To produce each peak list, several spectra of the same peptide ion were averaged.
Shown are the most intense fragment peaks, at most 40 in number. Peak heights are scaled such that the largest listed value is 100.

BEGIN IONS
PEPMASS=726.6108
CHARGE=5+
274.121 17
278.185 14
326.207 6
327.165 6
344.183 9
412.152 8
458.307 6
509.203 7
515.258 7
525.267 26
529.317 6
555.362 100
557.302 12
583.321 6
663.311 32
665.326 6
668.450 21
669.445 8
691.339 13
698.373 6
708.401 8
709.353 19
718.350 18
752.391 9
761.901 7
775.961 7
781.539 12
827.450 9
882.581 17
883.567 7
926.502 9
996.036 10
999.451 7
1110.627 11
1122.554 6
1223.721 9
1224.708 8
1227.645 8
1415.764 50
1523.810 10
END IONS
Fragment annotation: b3 274.12, y5^2 278.19, y6-NH3^2 326.21, PQT internal 327.17, y4 458.31, a6 529.32, y5 555.36, b6 557.30, y6 668.45, y6 13C 669.45, y15^2 775.96, y7 781.54, y8 882.58, b28-H2O^2 1415.76
Putative IDs:
* AAMLGLPLTLRPYSPNSPAQPQTAGTLTLLPVALR [0.60]
* other [0.40]

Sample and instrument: Sample from Escherichia coli. Method used for fragmentation: HCD.